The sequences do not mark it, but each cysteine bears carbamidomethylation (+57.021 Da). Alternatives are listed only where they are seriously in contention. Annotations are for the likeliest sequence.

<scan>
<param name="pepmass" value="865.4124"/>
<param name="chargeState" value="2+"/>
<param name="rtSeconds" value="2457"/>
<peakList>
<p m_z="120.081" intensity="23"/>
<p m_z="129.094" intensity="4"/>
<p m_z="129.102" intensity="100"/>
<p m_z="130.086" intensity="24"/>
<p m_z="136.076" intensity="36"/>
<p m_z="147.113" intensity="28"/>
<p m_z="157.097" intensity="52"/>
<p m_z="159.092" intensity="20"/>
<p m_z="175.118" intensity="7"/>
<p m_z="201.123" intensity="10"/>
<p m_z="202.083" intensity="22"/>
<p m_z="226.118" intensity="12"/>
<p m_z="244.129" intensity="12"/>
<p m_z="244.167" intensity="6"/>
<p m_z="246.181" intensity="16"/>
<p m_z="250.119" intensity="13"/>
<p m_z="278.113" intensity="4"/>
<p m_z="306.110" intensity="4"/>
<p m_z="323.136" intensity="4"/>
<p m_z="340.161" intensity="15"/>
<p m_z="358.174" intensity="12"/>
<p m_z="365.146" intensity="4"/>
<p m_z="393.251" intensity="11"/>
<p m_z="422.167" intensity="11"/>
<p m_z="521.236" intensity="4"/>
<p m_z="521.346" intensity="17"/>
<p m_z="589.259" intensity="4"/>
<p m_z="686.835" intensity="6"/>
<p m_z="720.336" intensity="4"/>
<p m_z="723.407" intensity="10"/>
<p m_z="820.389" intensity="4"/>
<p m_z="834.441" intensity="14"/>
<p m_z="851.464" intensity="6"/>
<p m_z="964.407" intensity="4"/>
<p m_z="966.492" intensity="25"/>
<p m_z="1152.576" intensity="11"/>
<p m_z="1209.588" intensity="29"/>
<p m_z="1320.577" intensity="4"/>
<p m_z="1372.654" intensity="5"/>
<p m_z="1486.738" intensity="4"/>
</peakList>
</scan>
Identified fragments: 147.11: y1 +K | 246.18: y2 +V | 393.25: y3 +F | 521.35: y4 +K | 723.41: y6 +SD | 851.46: y7 +Q | 966.49: y8 +D | 1152.58: y9 +W | 1209.59: y10 +G | 1372.65: y11 +Y | 686.84: y11++ | 157.10: b1 +[Carbamyl]-I | 244.13: b2 +S | 358.17: b3 +N | 521.24: b4 +Y | 130.09: y1-NH3 | 834.44: y7-NH3 | 226.12: b2-H2O | 340.16: b3-H2O | 129.10: a1 | 202.08: internal SN | 250.12: internal NY-CO | 278.11: internal NY | 365.15: internal SNY | 422.17: internal SNYG | 120.08: imm(F) | 136.08: imm(Y) | 159.09: imm(W)
What it could be: {"[Carbamyl]-ISNYGWDQSDKFVK": "near certain"}
Monoisotopic mass: 1728.8107 Da
Intensity explained: 90%
Protein match: Calcyclin-binding protein (CACYBP, Q9HB71)
Protein positions: 75-88
Neutral mass: 1728.810 Da

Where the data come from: The sample comes from Homo sapiens. Recorded for this sample: material: lung tissue; clinical group: lung squamous cell carcinoma tumor; method: label-free LC-MS/MS, Q Exactive, basic reversed-phase fractionation; fraction: bRPLC fraction 09. The proteins underwent trypsin digestion. Fragmentation was done with HCD.